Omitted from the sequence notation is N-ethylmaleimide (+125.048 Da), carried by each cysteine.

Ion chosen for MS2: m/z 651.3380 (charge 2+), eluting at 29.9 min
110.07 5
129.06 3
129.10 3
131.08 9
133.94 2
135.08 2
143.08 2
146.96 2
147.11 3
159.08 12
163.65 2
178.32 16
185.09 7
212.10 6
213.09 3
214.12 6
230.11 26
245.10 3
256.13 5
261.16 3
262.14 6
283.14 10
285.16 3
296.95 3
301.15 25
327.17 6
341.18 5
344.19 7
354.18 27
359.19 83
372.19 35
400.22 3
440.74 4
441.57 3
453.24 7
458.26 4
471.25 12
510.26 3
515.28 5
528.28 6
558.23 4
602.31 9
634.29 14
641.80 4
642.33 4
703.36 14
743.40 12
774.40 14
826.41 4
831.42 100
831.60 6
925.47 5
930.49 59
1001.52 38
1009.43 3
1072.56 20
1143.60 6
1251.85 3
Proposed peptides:
1) SAAAAVGATSGVPDK [0.99]
Precursor mass error: -0.7 ppm
Matched intensity: 85%
Backbone bonds with an ion: 13 of 14
Measured neutral mass: 1300.661 Da
Residues the ladder does not order: S1-A2
Interpreted peaks: 831.42 y9 | 359.19 y3 | 930.49 y10 | 1001.52 y11 | 372.19 b5 | 354.18 b5-H2O | 230.11 b3 | 301.15 b4 | 1072.56 y12 | 774.40 y8 | 703.36 y7 | 159.08 b2 | 471.25 b6 | 283.14 b4-H2O | 602.31 y6 | 131.08 a2 | 185.09 int PD-CO | 344.19 a5 | 453.24 b6-H2O | 214.12 int AAA | 528.28 b7 | 1143.60 y13 | 212.10 b3-H2O | 262.14 y2 | 341.18 y3-H2O | 925.47 b12-H2O | 515.28 y5 | 826.41 b11-H2O | 642.33 p-H2O²⁺ | 458.26 y4 | 510.26 b7-H2O | 285.16 int AAAA | 129.10 y1-H2O | 147.11 y1 | 129.06 int GA | 213.09 int PD | 143.08 int AA

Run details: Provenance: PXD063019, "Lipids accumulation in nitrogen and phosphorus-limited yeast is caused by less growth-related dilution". Species listed for the study: Yarrowia lipolytica and Rhodotorula toruloides. The sample: strain: IFO0880; material: cells; method: label-free data-dependent acquisition, Orbitrap Fusion Lumos. The protease used was trypsin. Fragmentation: HCD.